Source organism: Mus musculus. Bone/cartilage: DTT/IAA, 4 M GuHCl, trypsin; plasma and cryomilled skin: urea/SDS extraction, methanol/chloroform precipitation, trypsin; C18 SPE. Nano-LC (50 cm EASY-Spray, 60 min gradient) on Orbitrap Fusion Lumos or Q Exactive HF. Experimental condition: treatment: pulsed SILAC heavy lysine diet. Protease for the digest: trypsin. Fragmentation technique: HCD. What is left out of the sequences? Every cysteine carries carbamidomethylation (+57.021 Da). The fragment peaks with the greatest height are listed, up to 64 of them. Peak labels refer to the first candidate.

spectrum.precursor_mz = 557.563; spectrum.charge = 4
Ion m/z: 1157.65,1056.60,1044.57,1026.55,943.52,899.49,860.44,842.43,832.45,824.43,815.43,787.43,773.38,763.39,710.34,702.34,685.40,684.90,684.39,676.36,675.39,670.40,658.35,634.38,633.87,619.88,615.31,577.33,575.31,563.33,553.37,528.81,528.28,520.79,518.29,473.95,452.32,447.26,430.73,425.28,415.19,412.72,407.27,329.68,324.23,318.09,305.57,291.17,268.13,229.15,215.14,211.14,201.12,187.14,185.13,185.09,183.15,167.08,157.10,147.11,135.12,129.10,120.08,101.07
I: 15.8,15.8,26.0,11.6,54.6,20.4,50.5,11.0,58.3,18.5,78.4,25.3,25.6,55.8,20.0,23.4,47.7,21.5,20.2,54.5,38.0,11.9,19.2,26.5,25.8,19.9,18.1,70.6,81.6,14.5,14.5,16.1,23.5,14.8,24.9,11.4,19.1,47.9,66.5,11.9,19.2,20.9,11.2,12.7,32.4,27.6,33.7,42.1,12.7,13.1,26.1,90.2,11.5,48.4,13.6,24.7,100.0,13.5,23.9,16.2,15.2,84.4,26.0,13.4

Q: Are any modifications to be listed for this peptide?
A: No reportable modification.

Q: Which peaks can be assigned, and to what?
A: y1-H2O (129.10), y1 (147.11), internal GV (157.10), internal PS-H2O (167.08), internal PI-CO (183.15), internal PS (185.09), internal LT-CO (187.14), internal LS (201.12), internal PI (211.14), internal LT (215.14), y3 (291.17), internal PIL (324.23), y8-H2O 2+ (329.68), b3 (415.19), internal PILT (425.28), y10 2+ (430.73), y5 (447.26), internal LKPI (452.32), y6 (518.29), b9 2+ (520.79), b4 (528.28), y7 (575.31), b10 2+ (577.33), b5 (615.31), b11 2+ (633.87), b11 2+ M+1 (634.38), y8-H2O (658.35), b12-H2O 2+ (675.39), y8 (676.36), b12 2+ (684.39), b12 2+ M+1 (684.90), b6 (702.34), y9 (763.39), a7 (787.43), b7 (815.43), y10-H2O (842.43), y10 (860.44), b8 (943.52)

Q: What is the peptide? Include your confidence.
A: REELSSLKPILTPSTGAGVGSK
Reliability: 0.99